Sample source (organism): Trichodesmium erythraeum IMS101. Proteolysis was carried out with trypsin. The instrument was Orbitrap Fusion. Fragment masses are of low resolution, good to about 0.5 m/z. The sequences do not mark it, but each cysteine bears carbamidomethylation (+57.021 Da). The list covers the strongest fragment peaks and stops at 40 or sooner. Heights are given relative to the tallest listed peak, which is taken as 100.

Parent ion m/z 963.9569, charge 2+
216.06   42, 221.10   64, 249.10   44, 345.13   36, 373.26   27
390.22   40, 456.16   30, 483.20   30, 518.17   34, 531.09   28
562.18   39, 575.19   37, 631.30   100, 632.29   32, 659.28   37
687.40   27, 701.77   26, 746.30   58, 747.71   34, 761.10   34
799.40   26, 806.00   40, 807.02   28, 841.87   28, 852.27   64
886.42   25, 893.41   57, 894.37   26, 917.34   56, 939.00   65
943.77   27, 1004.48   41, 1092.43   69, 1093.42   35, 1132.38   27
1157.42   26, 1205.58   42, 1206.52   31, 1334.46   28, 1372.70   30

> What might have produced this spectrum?
  TFSQEEIAQFDLQNEK - very strong

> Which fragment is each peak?
221.10: a2+ | 249.10: b2+ | 390.22: y3+ | 518.17: y4+ | 575.19: b5-H2O+ | 631.30: y5+ | 632.29: y5+ M+1 | 746.30: y6+ | 893.41: y7+ | 894.37: y7+ M+1 | 1092.43: y9+ | 1093.42: y9+ M+1 | 1205.58: y10+ | 1206.52: y10+ M+1 | 1334.46: y11+

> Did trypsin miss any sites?
Missed cleavages: none.

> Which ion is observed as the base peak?
What appears at m/z 631.30 is y5+, namely the last 5 residues (LQNEK), charge 1+.